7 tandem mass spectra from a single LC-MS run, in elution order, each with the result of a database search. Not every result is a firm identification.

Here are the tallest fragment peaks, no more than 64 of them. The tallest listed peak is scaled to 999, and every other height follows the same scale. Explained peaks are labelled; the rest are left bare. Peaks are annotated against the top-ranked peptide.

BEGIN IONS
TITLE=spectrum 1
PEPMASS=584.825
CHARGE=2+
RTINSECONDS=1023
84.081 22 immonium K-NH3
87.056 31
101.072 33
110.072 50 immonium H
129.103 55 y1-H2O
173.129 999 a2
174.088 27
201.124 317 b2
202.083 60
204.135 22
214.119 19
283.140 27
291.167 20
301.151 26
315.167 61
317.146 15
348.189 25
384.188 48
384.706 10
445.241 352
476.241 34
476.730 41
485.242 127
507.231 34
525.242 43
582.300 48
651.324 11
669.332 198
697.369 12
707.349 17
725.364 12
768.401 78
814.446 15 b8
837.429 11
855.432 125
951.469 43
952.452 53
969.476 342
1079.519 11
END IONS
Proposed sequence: SLRTTAPSHAK
Est. probability: 60%
Probably mixed in: TVNSVSHPGSGK/2 at m/z 585.30, with y2 at 204.135, y3 at 291.167, b3 at 315.167, y4 at 348.189, y5 at 445.241, y6 at 582.300, y7 at 669.332, y8 at 768.401, y9 at 855.432, y10 at 969.476

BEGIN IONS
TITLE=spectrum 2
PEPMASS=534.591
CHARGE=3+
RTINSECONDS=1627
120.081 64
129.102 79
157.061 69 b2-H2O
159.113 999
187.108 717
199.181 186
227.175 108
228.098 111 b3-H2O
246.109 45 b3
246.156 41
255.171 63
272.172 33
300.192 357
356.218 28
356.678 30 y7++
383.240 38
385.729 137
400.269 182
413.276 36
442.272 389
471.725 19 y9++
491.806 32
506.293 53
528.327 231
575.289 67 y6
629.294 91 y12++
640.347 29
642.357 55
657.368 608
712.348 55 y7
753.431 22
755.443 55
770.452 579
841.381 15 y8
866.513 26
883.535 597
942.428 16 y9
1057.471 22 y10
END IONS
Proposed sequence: SSAVSLDTEHAGTNGR
Est. probability: 90%
Molecular formula: C63H104N22O27 | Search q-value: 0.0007 | Protein: Zinc finger protein 217 (Zfp217, Q3U0X6) | Location: 915-930 | Species: Mus musculus
Probably mixed in: SVLLEQPRK/2 at m/z 535.32, with b2 at 187.108, b3 at 300.192, y3 at 400.269, b4 at 413.276, y4 at 528.327, y5 at 657.368, y6 at 770.452, y7 at 883.535

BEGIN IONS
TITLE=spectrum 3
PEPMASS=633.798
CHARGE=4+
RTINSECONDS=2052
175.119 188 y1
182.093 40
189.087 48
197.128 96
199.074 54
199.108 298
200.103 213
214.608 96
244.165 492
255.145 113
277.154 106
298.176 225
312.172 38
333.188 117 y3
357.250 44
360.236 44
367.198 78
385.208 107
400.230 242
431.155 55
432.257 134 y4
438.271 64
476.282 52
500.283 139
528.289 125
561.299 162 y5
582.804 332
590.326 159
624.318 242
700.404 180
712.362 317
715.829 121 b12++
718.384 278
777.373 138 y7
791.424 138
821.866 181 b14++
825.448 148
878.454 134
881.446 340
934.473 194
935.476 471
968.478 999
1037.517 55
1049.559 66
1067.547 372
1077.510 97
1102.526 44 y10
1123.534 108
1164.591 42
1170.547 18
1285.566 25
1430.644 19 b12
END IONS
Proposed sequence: FEKEGTRGHQMEPDLSEEVSAR
Est. probability: 90%
Molecular formula: C105H166N32O39S | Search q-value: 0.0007 | Protein: Sentrin-specific protease 2 (Senp2, Q91ZX6) | Location: 306-327 | Species: Mus musculus
Probably mixed in: TPVSYQNTISR/2 at m/z 633.33, with b2 at 199.108, b3 at 298.176, b4 at 385.208, y4 at 476.282, y5 at 590.326, y6 at 718.384, y7 at 881.446, y8 at 968.478, y9 at 1067.547

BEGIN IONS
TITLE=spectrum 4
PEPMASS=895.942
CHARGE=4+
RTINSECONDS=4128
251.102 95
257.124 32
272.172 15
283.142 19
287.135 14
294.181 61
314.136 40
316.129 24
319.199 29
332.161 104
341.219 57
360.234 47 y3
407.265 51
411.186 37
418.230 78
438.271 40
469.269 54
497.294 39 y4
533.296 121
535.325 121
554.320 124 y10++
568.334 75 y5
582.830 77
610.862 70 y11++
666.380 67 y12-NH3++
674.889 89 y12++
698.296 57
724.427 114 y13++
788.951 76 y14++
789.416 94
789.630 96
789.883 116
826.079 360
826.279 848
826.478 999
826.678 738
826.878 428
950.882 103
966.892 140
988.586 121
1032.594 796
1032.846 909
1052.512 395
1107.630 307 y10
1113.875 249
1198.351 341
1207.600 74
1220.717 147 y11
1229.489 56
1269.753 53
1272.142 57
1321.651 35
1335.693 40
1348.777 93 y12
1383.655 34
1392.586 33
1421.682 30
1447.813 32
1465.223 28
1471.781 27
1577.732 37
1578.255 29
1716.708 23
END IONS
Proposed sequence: LEPSPESEAVEKDEDYWEVQISPELLAHGRK
Est. probability: 90%
Molecular formula: C158H242N40O55 | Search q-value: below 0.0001 | Protein: Kinesin-like protein KIF22 (Kif22, Q3V300) | Location: 555-585 | Species: Mus musculus

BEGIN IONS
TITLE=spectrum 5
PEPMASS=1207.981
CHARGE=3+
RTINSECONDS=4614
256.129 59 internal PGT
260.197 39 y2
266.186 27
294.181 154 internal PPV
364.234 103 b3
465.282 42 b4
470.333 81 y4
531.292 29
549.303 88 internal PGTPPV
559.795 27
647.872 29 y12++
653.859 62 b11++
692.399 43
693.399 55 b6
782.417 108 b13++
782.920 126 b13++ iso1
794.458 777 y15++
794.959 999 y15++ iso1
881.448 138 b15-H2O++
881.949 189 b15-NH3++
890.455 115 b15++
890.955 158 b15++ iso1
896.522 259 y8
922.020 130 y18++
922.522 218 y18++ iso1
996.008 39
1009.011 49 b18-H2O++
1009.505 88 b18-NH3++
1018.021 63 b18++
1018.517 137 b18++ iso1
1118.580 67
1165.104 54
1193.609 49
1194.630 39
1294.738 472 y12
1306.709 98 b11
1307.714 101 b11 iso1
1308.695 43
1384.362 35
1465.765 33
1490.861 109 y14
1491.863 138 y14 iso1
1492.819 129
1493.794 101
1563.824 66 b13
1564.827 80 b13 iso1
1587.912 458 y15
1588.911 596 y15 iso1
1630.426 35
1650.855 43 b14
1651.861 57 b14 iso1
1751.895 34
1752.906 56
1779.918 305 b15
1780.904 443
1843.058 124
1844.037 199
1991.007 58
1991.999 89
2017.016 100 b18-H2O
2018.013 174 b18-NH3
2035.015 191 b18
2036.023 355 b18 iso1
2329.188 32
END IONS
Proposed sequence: LIHTLDDRTQLWASEPGTPPVPTSLPSQNPILK
Est. probability: 90%
Molecular formula: C163H261N43O50 | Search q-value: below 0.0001 | Protein: Serrate RNA effector molecule homolog (Srrt, Q99MR6) | Location: 526-558 | Species: Mus musculus

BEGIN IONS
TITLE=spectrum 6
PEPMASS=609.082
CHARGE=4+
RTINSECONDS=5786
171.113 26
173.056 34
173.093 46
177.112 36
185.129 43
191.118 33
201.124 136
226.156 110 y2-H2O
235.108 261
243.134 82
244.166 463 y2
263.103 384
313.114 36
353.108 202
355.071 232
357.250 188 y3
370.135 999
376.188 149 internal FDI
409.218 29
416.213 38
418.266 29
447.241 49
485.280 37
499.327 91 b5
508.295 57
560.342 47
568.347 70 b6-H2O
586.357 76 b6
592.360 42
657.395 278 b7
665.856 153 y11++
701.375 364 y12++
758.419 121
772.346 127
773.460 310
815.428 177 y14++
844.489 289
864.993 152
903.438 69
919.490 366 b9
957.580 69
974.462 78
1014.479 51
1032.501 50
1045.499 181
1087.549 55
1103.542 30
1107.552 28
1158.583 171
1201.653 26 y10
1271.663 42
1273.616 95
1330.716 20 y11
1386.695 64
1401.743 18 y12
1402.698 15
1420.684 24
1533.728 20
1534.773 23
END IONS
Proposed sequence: KLSGLSAFDIAEELVRTMDLPK
Est. probability: 90%
Molecular formula: C108H181N27O34S | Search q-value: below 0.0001 | Protein: Methyl-CpG-binding domain protein 3 (Mbd3, Q9Z2D8) | Location: 142-163 | Species: Mus musculus

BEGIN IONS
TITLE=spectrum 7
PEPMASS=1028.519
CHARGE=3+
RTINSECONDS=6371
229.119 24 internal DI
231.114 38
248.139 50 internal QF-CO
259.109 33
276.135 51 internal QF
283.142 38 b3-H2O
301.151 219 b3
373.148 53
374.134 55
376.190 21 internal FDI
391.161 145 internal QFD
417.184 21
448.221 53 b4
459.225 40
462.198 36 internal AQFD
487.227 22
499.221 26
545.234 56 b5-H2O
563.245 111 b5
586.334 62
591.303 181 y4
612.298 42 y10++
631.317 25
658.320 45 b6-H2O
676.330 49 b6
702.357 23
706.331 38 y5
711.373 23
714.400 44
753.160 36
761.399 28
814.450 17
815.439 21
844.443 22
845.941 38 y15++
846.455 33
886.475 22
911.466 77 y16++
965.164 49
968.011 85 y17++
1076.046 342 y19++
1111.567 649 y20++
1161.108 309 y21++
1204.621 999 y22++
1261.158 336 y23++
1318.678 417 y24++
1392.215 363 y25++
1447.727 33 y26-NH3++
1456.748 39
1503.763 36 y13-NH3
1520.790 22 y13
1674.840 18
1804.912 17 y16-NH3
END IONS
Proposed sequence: TAQFDISVASEIMAVLALTSSLEDMRER
Est. probability: 99%
Molecular formula: C131H219N35O46S2 | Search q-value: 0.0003 | Protein: C-1-tetrahydrofolate synthase, cytoplasmic (Mthfd1, Q922D8) | Location: 558-585 | Species: Mus musculus

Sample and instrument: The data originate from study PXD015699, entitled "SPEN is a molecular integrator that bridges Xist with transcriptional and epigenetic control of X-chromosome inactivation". Sample organism: Mus musculus. Experimental condition: material: nuclear extract; extract: GFP-trap immunoprecipitate. Cleaved with trypsin. Fragmentation: HCD; instrument: Q Exactive HF-X.